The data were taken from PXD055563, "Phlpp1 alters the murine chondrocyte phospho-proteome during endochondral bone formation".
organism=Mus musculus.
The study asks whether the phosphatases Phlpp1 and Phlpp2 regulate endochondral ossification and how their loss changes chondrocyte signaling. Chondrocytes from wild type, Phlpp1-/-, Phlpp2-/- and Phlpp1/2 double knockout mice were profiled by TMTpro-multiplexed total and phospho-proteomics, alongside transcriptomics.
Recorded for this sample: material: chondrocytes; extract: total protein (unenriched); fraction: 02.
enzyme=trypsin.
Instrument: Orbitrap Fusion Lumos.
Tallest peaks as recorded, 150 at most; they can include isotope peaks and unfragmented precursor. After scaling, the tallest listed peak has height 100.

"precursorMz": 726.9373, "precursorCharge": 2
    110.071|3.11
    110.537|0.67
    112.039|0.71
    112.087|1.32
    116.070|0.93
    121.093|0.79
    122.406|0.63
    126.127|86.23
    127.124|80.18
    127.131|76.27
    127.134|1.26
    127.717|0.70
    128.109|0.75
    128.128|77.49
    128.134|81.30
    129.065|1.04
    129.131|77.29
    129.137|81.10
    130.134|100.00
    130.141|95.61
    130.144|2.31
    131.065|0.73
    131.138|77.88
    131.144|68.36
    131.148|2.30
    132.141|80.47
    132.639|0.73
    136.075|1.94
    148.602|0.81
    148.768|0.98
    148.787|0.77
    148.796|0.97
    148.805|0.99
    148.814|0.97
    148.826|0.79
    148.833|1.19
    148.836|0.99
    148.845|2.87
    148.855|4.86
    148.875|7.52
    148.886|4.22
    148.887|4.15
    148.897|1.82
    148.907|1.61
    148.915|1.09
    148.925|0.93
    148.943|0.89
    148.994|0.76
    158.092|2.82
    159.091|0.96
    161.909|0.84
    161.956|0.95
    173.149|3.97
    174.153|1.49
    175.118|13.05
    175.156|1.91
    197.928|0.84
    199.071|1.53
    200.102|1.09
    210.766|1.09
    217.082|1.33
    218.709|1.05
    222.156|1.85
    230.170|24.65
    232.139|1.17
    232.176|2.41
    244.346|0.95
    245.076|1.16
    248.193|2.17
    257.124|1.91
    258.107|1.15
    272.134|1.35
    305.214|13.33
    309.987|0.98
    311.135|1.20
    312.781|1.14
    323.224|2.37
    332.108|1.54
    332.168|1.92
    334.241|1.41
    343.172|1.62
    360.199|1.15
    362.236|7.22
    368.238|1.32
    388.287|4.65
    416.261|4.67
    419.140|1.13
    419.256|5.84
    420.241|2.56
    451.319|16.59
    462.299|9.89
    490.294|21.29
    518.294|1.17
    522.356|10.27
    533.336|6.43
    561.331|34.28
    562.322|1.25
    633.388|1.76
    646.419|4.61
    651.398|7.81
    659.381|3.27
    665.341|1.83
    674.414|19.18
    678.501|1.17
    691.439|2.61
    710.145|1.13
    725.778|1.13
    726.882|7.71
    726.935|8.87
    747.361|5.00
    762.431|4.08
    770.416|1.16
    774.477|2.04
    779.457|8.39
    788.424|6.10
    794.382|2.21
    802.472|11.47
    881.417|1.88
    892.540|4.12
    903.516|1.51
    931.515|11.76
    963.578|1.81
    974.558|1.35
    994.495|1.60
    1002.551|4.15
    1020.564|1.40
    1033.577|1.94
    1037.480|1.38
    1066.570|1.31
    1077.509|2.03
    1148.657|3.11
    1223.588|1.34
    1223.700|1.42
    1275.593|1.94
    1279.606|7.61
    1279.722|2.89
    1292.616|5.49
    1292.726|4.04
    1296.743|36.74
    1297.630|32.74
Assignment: [TMTpro]-GGAAIQEAK[TMTpro], probability 99%
PTMs: a TMTpro tag on the N-terminus and a TMTpro tag on K9; Calculated monoisotopic mass: 1451.8593 Da; Precursor mass error: +0.5 ppm; Intensity explained: 80%; Protein: Solute carrier family 38 member 10 (Slc38a10, Q5I012); Taxon: Mus musculus; Neutral mass: 1451.860 Da
Assigned peaks: reporter ion 126.127; reporter ion 127.124; reporter ion 127.131; reporter ion 127.134; reporter ion 128.128; reporter ion 128.134; reporter ion 129.131; reporter ion 129.137; reporter ion 130.134; reporter ion 130.141; reporter ion 130.144; reporter ion 131.138; reporter ion 131.144; reporter ion 131.148; reporter ion 132.141; int(GAA) 200.102; whole tag 305.214; a1 334.241; b1 362.236; b2 419.256; y1 451.319; a3 462.299; b3 490.294; y2 522.356; a4 533.336; b4 561.331; y3-H2O 633.388; a5 646.419; y3 651.398; b5 674.414; p 2+ 726.935; y4-NH3 762.431; a6 774.477; y4 779.457; b6 802.472; y5 892.540; a7 903.516; b7 931.515; y6 963.578; a8 974.558; b8 1002.551